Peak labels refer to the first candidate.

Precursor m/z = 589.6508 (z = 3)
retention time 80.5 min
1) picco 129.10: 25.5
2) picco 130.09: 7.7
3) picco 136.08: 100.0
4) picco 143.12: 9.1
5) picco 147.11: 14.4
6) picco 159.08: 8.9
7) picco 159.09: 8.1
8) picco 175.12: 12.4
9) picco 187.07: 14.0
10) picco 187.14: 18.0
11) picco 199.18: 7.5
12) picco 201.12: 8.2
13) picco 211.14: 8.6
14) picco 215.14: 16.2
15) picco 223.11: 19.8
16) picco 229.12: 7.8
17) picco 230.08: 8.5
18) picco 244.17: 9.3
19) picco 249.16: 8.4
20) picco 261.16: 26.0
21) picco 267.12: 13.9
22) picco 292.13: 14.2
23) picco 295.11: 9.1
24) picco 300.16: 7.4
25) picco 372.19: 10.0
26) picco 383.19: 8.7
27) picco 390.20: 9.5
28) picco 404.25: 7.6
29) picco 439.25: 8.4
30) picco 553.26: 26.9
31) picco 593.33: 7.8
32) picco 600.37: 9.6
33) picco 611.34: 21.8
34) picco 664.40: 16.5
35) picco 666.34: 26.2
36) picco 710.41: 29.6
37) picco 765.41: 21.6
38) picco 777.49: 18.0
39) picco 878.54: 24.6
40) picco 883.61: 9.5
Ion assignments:
mz,ion
129.10,y(1)-H2O
130.09,y(1)-NH3
136.08,imm Y
147.11,y(1)
201.12,internal-ID-CO
211.14,internal-PI
229.12,internal-ID
261.16,y(2)
292.13,internal-YQ
372.19,y(3)-H2O
390.20,y(3)
439.25,internal-PIID
553.26,y(4)
593.33,b(6)-H2O
611.34,b(6)
666.34,y(5)
710.41,b(7)
765.41,y(6)
Candidate: TPIIDAVYQVLYENK with an M+1 precursor
Match probability: 0.75
Next best: TPIIDAVYEVLYENK (confidence 0.15)
Neutral mass: 1765.931 Da (M+1 peak)
Probably mixed in: DALTLFISGLK, charge 2, m/z 589.34; its peaks: b(2) 187.07, b(3) 300.16, y(4) 404.25, y(6) 664.40, y(7) 777.49, y(8) 878.54

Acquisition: Material from Maribacter sp. MAR_2009_72 was analysed. Recorded for this sample: strain: MAR_2009_72 (DSM 29384); material: cells; medium: HaHa_100V with 0.3 g/L casamino acids; treatment: galactose; dose: 2 g/L; time: harvest at OD600 0.25. Proteins were subjected to digestion with trypsin. Note that the data were acquired on Q Exactive HF with HCD fragmentation.